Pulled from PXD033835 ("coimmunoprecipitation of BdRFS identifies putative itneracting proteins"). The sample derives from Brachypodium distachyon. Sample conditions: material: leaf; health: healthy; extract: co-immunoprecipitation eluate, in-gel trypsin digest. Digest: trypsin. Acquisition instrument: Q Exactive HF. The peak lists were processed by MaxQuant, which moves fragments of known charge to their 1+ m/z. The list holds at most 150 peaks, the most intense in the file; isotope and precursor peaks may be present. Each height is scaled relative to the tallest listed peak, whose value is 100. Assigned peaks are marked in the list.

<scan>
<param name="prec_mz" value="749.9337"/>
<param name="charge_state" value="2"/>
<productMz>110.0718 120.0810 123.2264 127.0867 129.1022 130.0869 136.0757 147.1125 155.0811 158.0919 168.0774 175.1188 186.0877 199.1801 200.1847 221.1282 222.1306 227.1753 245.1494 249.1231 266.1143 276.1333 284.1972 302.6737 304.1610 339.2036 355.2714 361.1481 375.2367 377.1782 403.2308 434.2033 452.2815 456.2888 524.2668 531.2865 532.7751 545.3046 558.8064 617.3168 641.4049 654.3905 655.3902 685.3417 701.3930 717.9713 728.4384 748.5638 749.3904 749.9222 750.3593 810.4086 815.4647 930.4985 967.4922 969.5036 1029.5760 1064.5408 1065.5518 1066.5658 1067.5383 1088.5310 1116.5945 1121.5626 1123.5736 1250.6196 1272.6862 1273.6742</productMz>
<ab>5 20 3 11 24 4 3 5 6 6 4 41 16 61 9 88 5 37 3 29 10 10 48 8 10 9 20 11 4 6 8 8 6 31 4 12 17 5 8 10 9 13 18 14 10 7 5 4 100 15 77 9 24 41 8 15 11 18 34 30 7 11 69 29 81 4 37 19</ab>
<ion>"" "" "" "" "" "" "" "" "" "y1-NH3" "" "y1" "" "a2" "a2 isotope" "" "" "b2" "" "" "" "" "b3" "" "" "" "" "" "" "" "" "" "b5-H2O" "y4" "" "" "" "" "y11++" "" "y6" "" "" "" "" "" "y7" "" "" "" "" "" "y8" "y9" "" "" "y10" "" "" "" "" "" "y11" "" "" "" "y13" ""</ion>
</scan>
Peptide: IIGVSVDSSGKPALR (99%)
Mods: none
Chemical formula: C65H115N19O21
Precursor error: +0.9 ppm
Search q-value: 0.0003
Protein match: Glycine cleavage system P protein (LOC100845191, I1HQW3)
Position in protein: 360-374
Species: Brachypodium distachyon
Neutral mass: 1497.853 Da